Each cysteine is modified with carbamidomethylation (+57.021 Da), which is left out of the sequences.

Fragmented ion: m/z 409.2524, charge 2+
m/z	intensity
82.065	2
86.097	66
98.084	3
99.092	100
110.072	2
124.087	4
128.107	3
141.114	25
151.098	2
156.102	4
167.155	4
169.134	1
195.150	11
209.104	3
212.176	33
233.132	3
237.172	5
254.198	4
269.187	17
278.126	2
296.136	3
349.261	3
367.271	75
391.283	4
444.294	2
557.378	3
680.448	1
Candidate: not identified

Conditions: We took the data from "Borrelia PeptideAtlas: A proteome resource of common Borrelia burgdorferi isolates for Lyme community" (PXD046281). Sample source (organism): Borreliella burgdorferi.